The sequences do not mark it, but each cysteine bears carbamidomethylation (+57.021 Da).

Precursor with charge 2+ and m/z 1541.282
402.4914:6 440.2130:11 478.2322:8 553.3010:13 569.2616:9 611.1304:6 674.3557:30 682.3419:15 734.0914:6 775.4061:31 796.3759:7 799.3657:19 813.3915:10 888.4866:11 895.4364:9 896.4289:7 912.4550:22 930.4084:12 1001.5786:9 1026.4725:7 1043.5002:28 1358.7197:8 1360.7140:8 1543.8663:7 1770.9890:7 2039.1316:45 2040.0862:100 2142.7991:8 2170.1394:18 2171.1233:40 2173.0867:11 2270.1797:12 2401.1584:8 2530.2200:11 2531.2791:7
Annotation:
440.2130: internal-PENV
478.2322: y4
553.3010: b5
569.2616: internal-PENVE
674.3557: y6
682.3419: b6
775.4061: y7
813.3915: b7
888.4866: y8
895.4364: b8-NH3
912.4550: b8
1001.5786: y9
1026.4725: b9-NH3
1043.5002: b9
1358.7197: y12
2170.1394: y20
Sequences that fit: {"LPENVEMVMPGDNIAIEVELITPVAMEK": 0.90}
Modifications: none | Elemental formula: C135H225N31O44S3 | Explained intensity: 42% | Backbone bonds with an ion: 11 of 27 | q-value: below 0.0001 | Precursor neutral mass: 3080.549 Da | Stretches of unproven order: L1-V5, P10-I16, E17-E19, P23-V24, A25-K28

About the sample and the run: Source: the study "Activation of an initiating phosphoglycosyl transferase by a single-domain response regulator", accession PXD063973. Species: Myxococcus xanthus DK 1622. Recorded for this sample: strain: DK1622 background; material: cells. Proteins were proteolysed with trypsin. Spectra were recorded on Orbitrap Exploris 480 using HCD fragmentation.